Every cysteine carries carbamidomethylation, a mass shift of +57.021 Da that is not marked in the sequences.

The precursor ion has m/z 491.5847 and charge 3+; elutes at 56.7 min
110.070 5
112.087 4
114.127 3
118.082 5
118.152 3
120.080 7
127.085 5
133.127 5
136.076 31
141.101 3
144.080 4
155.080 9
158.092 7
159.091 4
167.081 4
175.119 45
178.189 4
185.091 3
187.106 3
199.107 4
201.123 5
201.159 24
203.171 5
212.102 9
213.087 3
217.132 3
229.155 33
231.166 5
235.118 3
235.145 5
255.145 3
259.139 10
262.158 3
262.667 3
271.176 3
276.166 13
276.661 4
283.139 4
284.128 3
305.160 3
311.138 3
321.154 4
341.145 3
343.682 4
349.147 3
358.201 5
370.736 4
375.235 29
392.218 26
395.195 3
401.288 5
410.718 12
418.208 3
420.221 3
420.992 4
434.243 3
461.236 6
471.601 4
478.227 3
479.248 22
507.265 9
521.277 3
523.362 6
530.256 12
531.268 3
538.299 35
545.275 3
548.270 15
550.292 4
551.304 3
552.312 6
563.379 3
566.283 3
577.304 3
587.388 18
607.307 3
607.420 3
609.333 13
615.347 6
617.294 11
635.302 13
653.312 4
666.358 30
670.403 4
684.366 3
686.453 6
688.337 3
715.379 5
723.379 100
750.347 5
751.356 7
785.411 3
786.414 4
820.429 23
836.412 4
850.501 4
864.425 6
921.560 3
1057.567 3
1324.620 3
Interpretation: [+28.0313]-SLYSSSPGGAYVTR
Estimated probability: 0.90
Mods: dimethylation on the N-terminus; Chemical formula: C65H101N17O22; Monoisotopic mass: 1471.7307 Da; Error: +1.1 ppm
Peak assignments: 112.087 = Imm-R-NH3, 127.085 = int PG-CO, 136.076 = Imm-Y, 155.080 = int PG, 158.092 = y1-NH3, 167.081 = int SP-H2O, 175.119 = y1, 185.091 = int SP, 201.123 = int VT, 201.159 = a2, 212.102 = int PGG, 229.155 = b2, 259.139 = y2-NH3, 276.166 = y2, 283.139 = int PGGA, 375.235 = y3, 392.218 = b3, 410.718 = y8(2+), 461.236 = b4-H2O, 479.248 = b4, 521.277 = y4-NH3, 538.299 = y4, 545.275 = int PGGAYV, 548.270 = b5-H2O, 566.283 = b5, 609.333 = y5, 635.302 = b6-H2O, 653.312 = b6, 666.358 = y6, 723.379 = y7, 820.429 = y8

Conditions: Species sampled: Mus musculus. The digest was prepared with trypsin. Instrument used: LTQ Orbitrap. Fragmentation used: HCD.